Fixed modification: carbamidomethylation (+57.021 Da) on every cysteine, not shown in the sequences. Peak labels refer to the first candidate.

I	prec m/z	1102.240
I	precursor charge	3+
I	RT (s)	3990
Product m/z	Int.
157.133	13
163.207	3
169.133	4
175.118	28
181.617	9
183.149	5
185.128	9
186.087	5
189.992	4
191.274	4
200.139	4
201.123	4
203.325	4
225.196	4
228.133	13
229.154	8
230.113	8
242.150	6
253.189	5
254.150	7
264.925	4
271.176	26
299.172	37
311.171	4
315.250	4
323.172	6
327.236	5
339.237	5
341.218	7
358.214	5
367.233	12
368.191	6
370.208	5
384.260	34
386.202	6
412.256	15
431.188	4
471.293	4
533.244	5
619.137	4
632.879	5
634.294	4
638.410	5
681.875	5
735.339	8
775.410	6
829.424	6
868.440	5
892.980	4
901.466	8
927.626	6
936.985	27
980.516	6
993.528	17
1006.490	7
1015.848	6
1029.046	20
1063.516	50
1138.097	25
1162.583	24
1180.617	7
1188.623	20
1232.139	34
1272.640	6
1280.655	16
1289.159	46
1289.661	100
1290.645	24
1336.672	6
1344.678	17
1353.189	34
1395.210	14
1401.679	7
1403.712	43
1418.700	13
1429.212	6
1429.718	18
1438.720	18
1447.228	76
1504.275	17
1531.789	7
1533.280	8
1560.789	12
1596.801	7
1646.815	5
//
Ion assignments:
y(1) +R	175.118
y(4) +WGD	533.244
y(5) +T	634.294
y(6) +T	735.339
y(9) +GTL	1006.490
y(10) +G	1063.516
y(11) +V	1162.583
y(12) +Q	1290.645
y(13) +Q	1418.700
y(14) +I	1531.789
y(16)^2 +RN	901.466
y(17)^2 +A	936.985
y(18)^2 +I	993.528
y(19)^2 +A	1029.046
y(21)^2 +AF	1138.097
y(22)^2 +T	1188.623
y(23)^2 +S	1232.139
y(24)^2 +N	1289.159
y(25)^2 +Q	1353.189
y(26)^2 +T	1403.712
y(27)^2 +S	1447.228
y(30)^2 +GGL	1560.789
b(2) +LA	185.128
b(3) +G	242.150
b(4) +G	299.172
b(5) +L	412.256
y(12)-H2O	1272.640
y(13)-NH3	1401.679
y(24)-NH3^2	1280.655
y(25)-NH3^2	1344.678
y(26)-NH3^2	1395.210
y(27)-NH3^2	1438.720
a(2)	157.133
a(4)	271.176
a(5)	384.260
internal AGG	186.087
internal NI-CO	200.139
internal LS	201.123
internal NI	228.133
internal TQ	230.113
internal IQQ	370.208
internal STQN	431.188
y(24)^2 iso1	1289.661
Best candidate: LAGGLSTQNSTAFAIARNIQQVGGTLTTWGDR [99%]
Calculated mass: 3303.6960 Da; Explained intensity: 78%; Bonds covered: 24 of 31; Order taken from the database: L1-A2, A12-F13, R17-N18, G24-L26, W29-D31

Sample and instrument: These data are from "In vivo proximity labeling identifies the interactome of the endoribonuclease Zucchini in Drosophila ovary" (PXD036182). The origin of the sample is Drosophila melanogaster. TurboID proximity labeling in Drosophila ovaries was used to map the proximal proteome of the piRNA biogenesis endoribonuclease Zucchini (Zuc). Biotinylated peptides from ovaries expressing Zuc-TurboID were compared with a control TurboID construct, here a nuclear export signal (NES) TurboID. Conditions of this sample: material: ovary; extract: streptavidin-enriched biotinylated peptides. Proteins were subjected to digestion with trypsin. Acquisition: HCD on Orbitrap Eclipse.